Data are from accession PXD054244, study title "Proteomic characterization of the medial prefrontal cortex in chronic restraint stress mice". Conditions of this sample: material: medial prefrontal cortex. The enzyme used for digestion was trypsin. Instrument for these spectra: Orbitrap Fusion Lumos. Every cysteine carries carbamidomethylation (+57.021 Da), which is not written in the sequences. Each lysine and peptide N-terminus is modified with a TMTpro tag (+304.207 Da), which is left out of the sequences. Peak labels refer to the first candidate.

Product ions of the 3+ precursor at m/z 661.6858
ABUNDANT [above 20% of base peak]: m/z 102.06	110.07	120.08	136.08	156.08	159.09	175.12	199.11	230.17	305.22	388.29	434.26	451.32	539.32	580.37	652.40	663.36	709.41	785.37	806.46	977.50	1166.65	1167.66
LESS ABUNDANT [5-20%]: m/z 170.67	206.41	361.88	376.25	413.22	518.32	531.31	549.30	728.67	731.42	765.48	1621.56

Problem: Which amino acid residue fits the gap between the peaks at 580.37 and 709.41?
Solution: The peaks are 129.04 apart, matching glutamate (E) with residue mass 129.04.

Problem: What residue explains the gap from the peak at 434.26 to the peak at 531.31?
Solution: A gap of 97.05 fits proline (P), residue mass 97.05.

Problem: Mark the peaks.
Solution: y(1) 451.32, y(2) 580.37, y(3) 709.41, y(4) 806.46, b(1) 434.26, b(2) 531.31, Imm-E 102.06, Imm-W 159.09, tag ion 305.22

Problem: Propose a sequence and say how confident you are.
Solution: EPMWETVPEEK
Certainty: confident

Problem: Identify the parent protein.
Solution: Small ribosomal subunit protein uS10m (Mrps10, Q80ZK0), residues 145 to 155.

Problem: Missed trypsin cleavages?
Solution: None.

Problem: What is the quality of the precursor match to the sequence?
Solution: Calculation gives m/z 661.6845, hence an error of +2.0 ppm.